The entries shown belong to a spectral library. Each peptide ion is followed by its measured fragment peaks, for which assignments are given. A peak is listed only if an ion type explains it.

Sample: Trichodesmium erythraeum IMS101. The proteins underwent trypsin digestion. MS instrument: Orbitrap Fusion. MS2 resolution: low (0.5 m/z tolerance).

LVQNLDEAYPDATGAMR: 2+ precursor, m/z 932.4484
175.1	6	y1
185.2	11	a2
213.2	6	b2
341.2	12	b3
434.2	7	y4
437.1	4	b4-H2O
455.2	9	b4
535.2	5	y5
540.3	3	a5
551.3	4	b5-NH3
568.3	7	b5
606.3	54	y6
607.2	13	y6 iso1
666.3	3	b6-NH3
704.3	3	y7-NH3
721.3	7	y7
800.4	3	y8-H2O
801.4	8	y8-NH3
802.3	3	y8-NH3 iso1
817.4	4	y15-H2O++
818.4	100	y8
981.4	39	y9
982.4	14	y9 iso1
1052.4	33	y10
1053.5	19	y10 iso1
1163.5	8	y11-H2O
1181.5	27	y11
1182.4	15	y11 iso1
1296.5	38	y12
1297.5	20	y12 iso1
1409.5	11	y13
1410.5	6	y13 iso1
1523.6	10	y14
1524.6	6	y14 iso1
Estimated probability: 0.99